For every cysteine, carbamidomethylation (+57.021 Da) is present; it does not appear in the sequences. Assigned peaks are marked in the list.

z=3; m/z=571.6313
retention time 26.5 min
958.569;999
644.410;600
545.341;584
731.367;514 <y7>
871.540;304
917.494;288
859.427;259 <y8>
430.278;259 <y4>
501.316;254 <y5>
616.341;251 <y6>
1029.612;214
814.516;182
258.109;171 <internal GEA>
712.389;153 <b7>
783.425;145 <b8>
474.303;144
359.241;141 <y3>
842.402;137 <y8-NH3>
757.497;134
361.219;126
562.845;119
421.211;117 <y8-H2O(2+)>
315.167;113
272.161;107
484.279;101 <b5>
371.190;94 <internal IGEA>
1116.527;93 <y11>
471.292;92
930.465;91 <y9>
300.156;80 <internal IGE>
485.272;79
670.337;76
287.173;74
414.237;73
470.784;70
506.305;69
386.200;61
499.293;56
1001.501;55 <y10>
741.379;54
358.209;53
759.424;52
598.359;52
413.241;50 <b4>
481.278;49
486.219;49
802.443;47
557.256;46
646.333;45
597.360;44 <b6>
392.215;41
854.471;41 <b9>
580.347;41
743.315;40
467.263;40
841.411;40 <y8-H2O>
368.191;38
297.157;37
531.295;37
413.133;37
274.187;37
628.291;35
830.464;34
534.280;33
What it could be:
1) LIGEALDAAQDDAALAR: near certain, 99%
PTMs: none | Molecular formula: C72H121N21O27 | Intensity explained: 36% | Source protein: Serine hydroxymethyltransferase (glyA, Q1D345) | Position in protein: 382-398 | Protein's organism: Myxococcus xanthus | Residues whose order the peaks leave open: L1-E4, L15-R17
Likely also present: LASGGLVALSVR (2+, m/z 571.85): b3 272.161; y2 274.187; y3 361.219; y4 474.303; y5 545.341; b7 598.359; y6 644.410; y7 757.497; y8 814.516; y9 871.540; y10 958.569; y11 1029.612

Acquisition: Taxon: Myxococcus xanthus DK 1622. Experimental condition: strain: DK1622 background; material: cells. Enzyme used for proteolysis: trypsin. Spectra were recorded on Orbitrap Exploris 480 using HCD fragmentation.